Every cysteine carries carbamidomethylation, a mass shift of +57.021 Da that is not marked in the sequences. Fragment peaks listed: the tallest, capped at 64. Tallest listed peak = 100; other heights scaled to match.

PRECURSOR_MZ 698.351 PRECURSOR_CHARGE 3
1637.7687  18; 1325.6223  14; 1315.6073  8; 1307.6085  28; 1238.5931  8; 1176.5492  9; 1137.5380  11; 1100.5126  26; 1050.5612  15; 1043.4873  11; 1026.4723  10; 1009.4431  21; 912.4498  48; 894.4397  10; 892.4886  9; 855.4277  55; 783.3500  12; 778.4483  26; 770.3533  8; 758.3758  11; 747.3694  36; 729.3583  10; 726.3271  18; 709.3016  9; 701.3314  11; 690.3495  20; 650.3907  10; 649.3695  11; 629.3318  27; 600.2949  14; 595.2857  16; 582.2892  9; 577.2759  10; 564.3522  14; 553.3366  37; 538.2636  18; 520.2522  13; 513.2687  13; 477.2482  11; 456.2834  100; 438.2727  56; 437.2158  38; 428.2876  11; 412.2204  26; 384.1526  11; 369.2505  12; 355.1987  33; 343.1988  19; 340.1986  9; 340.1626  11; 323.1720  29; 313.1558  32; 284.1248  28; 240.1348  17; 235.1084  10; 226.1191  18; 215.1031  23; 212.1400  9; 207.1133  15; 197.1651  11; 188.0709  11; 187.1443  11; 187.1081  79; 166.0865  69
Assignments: 166.09 [y1], 313.16 [y2], 629.33 [y5], 758.38 [y6], 855.43 [y7], 912.45 [y8], 1043.49 [y9], 1100.51 [y10], 1315.61 [y12], 1637.77 [y15], 215.10 [b2], 343.20 [b3], 456.28 [b4], 553.34 [b5], 650.39 [b6], 778.45 [b7], 892.49 [b8], 1050.56 [b10], 894.44 [y8-H2O], 1026.47 [y9-NH3], 438.27 [b4-H2O], 187.11 [a2], 428.29 [a4], 207.11 [SF-CO internal], 226.12 [PQ internal], 235.11 [SF internal], 284.12 [GPE internal], 323.17 [PPQ internal], 340.16 [PQN internal], 355.20 [PEK internal], 412.22 [GPEK internal], 437.22 [PPQN internal], 538.26 [PPQNT internal], 595.29 [PPQNTG internal], 690.35 [PEKTSF internal]
Assignment: DVKLPPQNTGMGPEKTSFF
Reliability: confident, 99%
Molecular formula: C94H145N23O29S
Monoisotopic mass: 2092.0299 Da
Intensity explained: 72%
Bond coverage: 15 of 18
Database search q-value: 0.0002
Taxon: Caenorhabditis elegans
Stretches of unproven order: D1-V2, K15-S17

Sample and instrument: Biological source: Caenorhabditis elegans. Sample conditions: strain: syp-4::ha(ie29); gfp::cosa-1(meIs8); genotype: HA-tagged SYP-4, GFP-tagged COSA-1; material: meiotic nuclei from germline; time: young adult (48 hours after L1); medium: peptone-enriched nematode growth medium with E. coli OP50; treatment: bait: anti-HA antibody (SYP-4::HA); extract: anti-HA immunoprecipitation, in-gel digestion. The proteins were cleaved with chymotrypsin.